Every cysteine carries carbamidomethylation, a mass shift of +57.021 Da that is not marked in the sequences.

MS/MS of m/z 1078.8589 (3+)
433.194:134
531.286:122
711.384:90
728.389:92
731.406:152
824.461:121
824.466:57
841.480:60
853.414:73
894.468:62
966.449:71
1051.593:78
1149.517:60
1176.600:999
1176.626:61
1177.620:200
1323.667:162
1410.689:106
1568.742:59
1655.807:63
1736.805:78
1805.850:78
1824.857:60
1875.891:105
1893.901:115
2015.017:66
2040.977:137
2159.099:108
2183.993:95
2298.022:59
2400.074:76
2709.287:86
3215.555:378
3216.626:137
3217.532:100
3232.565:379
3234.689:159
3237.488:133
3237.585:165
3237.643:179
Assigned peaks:
531.286 → y4+
711.384 → b7+
731.406 → y6+
824.461 → b8+
894.468 → y7+
1051.593 → b10+
1149.517 → y20++
1176.600 → y10+
1323.667 → y11+
1410.689 → y12+
1568.742 → y14+
1655.807 → y15+
1824.857 → b17+
1893.901 → b18-H2O+
2040.977 → b19-H2O+
2183.993 → y19+
2298.022 → y20+
2709.287 → y24+
Call: VQNALGQIINSYYDSGTSFPANYSIDIQR - 90%
Modified residues: none
Calculated mass: 3233.5629 Da
Mass error: -2.5 ppm
Matched intensity: 48%
Cleavages seen: 13 of 28
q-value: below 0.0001
From protein: Thiol-activated cytolysin (D1631_06400, A0A3M7L8Z7)
Location: 147-175
Residues whose order the peaks leave open: V1-L5, G6-Q7, S11-D14, G16-T17, P20-N22, S24-I25, D26-R29

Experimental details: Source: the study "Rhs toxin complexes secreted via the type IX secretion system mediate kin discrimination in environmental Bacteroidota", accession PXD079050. The analysed material came from Chryseobacterium nematophagum. Conditions of this sample: material: culture supernatant (secreted proteins); genotype: wild type; time: overnight culture; extract: TCA precipitation. The digesting enzyme was trypsin. Mass spectrometer used: timsTOF HT.